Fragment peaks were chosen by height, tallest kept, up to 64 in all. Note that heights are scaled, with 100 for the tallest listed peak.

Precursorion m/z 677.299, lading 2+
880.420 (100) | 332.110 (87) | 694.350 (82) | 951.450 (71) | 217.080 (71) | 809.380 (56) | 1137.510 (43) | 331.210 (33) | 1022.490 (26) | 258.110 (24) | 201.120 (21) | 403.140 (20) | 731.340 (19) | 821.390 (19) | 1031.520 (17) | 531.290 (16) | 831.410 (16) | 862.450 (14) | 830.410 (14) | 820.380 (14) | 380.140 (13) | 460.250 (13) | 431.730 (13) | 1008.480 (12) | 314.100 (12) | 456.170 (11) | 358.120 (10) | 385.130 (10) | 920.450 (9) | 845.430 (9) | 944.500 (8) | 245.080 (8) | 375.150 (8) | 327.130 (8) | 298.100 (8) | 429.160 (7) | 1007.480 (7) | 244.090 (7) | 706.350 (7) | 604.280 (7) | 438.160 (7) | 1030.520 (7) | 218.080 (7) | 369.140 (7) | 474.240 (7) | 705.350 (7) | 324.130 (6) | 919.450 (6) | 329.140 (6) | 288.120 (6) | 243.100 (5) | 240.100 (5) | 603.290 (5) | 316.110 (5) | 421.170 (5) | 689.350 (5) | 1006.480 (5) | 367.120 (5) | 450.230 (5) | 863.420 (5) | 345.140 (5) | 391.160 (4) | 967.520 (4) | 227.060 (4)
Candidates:
- SEDAAADYAEGVR, 99%
Modified residues: none | Calculated monoisotopic mass: 1352.5844 Da | Intensity explained: 64% | Backbone bonds with an ion: 9 of 12 | Measured neutral mass: 1352.583 Da | Peptide ends: one end was not made by the enzyme | Residues whose order the peaks leave open: S1-E2, G11-R13
Identified fragments:
y3 331.21
y4 460.25
y5 531.29
y6 694.35
y7 809.38
y8 880.42
y9 951.45
y10 1022.49
y11 1137.51
b2 217.08
b3 332.11
b4 403.14
b3-H2O 314.10
b4-H2O 385.13
b5-H2O 456.17
a4 375.15
internal DAA 258.11
internal AADY 421.17

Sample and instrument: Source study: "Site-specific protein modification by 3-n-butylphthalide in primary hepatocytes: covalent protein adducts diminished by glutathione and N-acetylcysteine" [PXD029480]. The sample material stems from Rattus norvegicus. The sample was digested using trypsin. Spectra were acquired on Q Exactive HF-X.